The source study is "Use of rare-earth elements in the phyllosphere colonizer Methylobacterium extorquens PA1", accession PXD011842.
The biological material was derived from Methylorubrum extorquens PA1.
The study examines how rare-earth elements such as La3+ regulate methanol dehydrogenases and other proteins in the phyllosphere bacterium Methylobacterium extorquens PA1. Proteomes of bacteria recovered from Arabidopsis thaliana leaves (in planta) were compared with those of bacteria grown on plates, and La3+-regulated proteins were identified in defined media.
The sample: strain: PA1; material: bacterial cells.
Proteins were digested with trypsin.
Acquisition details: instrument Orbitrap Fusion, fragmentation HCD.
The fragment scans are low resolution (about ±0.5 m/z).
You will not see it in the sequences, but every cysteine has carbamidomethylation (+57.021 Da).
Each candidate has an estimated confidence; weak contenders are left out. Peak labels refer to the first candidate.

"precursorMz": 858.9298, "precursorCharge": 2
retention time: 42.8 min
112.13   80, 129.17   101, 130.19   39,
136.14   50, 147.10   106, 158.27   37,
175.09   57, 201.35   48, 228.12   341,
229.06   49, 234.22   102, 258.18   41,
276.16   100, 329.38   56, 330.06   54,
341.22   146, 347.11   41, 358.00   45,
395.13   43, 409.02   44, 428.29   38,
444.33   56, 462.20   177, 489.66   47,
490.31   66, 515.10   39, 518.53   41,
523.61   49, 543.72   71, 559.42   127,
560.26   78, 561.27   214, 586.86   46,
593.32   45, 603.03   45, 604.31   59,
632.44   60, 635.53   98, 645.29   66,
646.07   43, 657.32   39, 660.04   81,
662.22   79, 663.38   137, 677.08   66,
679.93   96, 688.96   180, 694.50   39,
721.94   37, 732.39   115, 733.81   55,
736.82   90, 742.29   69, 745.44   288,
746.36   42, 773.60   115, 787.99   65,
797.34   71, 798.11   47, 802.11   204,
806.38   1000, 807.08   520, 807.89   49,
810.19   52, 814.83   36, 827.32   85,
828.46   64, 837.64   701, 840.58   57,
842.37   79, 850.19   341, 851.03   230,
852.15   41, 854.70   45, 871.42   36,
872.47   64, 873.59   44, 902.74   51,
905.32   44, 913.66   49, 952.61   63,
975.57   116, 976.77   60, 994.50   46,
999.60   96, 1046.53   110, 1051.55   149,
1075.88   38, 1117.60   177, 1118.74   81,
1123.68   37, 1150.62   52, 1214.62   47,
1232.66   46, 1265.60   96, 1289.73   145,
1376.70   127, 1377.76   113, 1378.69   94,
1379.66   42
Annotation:
175.09 → y1 +R
276.16 → y2 +T
604.31 → y5 +QAE
732.39 → y6 +Q
975.57 → y8 +DK
1046.53 → y9 +A
1117.60 → y10 +A
559.42 → y10++
1232.66 → y11 +D
1289.73 → y12 +G
645.29 → y12++
1376.70 → y13 +S
688.96 → y13++
745.44 → y14++ +L
802.11 → y15++ +L
228.12 → b2 +(carb)-AL
341.22 → b3 +L
428.29 → b4 +S
258.18 → y2-H2O
1214.62 → y11-H2O
679.93 → y13-H2O++
850.19 → precursor-H2O++
976.77 → y8 iso1
1118.74 → y10 iso1
1377.76 → y13 iso1
Sequences that fit:
1) (carb)-ALLSGDAADKQQAETR (85%)
Molecular formula: C69H117N23O28 | Monoisotopic mass: 1715.8438 Da | Precursor error: +0.7 ppm | Matched intensity: 31% | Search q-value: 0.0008 | Species: Methylorubrum extorquens | Measured neutral mass: 1715.845 Da | Residues whose order the peaks leave open: D9-K10, Q12-E14